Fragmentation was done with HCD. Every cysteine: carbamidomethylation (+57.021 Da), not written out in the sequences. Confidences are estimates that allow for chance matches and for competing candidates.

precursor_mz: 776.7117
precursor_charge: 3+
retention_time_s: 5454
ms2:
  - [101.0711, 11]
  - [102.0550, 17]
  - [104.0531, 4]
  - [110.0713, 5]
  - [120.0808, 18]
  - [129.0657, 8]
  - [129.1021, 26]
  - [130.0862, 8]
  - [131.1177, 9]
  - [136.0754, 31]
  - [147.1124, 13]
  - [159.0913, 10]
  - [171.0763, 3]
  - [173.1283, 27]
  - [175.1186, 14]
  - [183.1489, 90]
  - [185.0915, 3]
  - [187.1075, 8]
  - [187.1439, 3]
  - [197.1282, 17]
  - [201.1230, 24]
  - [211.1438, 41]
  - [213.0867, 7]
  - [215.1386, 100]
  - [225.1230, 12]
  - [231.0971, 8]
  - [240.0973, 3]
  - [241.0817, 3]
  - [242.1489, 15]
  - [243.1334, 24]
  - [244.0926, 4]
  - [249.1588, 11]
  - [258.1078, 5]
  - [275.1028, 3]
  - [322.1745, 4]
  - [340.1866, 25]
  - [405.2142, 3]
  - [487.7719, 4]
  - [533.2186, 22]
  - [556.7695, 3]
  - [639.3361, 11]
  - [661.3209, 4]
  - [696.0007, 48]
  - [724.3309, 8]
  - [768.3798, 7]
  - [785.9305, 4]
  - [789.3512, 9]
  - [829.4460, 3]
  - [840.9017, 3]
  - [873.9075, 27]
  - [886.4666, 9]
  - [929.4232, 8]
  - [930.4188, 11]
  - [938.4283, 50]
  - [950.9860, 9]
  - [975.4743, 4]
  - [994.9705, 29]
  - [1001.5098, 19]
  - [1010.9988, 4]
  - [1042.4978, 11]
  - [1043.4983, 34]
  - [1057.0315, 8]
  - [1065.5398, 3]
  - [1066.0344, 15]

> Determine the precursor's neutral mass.
2327.113 Da, calculated as (m/z − 1.00728) × 3.

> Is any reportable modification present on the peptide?
No modification to report.

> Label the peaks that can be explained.
102.0550 = a1, 104.0531 = immonium M, 110.0713 = immonium H, 120.0808 = immonium F, 183.1489 = int. IP-CO, 211.1438 = int. IP, 215.1386 = a2, 225.1230 = b2-H2O, 243.1334 = b2, 244.0926 = int. EN, 322.1745 = b3-H2O, 340.1866 = b3, 533.2186 = y5, 556.7695 = y10++, 639.3361 = b6, 696.0007 = y19+++, 724.3309 = y13++, 873.9075 = y16++, 929.4232 = y17-H2O++, 938.4283 = y17++, 975.4743 = y9, 994.9705 = y18++, 1043.4983 = y19++

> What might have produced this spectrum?
EIPIEGLEFMGHGKEKPENSS
Assignment confidence: 0.99